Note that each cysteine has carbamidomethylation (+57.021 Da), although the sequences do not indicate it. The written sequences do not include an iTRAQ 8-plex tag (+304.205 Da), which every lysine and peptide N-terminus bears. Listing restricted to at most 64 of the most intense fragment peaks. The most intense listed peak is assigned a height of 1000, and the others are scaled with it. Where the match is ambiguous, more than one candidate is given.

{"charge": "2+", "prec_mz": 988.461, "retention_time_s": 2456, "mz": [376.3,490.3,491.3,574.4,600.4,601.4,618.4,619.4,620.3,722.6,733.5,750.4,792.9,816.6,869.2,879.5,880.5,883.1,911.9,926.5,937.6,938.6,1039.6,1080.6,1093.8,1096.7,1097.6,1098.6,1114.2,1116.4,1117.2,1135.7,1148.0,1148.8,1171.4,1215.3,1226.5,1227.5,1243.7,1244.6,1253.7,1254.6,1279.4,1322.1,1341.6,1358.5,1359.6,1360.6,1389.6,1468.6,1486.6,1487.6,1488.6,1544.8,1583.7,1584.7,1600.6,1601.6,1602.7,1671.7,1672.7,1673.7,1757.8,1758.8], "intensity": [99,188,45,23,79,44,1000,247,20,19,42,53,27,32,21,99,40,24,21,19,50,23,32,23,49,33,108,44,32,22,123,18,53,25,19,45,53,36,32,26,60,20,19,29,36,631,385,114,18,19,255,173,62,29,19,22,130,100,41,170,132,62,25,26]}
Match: ANPYECGFDPTSSAR
Estimated probability: 0.99
Alternative assignments: n/a
Modifications: only the fixed ones
Chemical formula: C77[13C]7H126N23[15N]O29S
Theoretical neutral mass: 1974.9048 Da
Explained intensity: 71%
Bond coverage: 9 of 14
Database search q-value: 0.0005
Order taken from the database: P10-R15
Peaks accounted for: 618.4 [y6]; 937.6 [y9]; 1097.6 [y10]; 1389.6 [y12]; 1486.6 [y13]; 1600.6 [y14]; 376.3 [b1]; 490.3 [b2]; 750.4 [b4]; 879.5 [b5]; 1039.6 [b6]; 1096.7 [b7]; 1243.7 [b8]; 1358.5 [b9]; 600.4 [y6-H2O]; 1080.6 [y10-NH3]; 1468.6 [y13-H2O]; 1583.7 [y14-NH3]; 1341.6 [b9-NH3]; 491.3 [b2 13C]; 619.4 [y6 13C]; 938.6 [y9 13C]; 1098.6 [y10 13C]; 1244.6 [b8 13C]; 1359.6 [b9 13C]; 1487.6 [y13 13C]; 1584.7 [y14-NH3 13C]; 1601.6 [y14 13C]

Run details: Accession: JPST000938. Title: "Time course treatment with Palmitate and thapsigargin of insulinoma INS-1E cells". The sample derives from Rattus rattus. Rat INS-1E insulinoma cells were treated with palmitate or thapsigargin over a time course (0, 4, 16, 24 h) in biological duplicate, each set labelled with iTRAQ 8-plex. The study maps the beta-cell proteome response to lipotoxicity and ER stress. Proteolytic enzyme: trypsin. The fragmentation method was CID, and the measurements were made on LTQ Orbitrap Velos. Expect fragment mass errors of up to 0.5 m/z.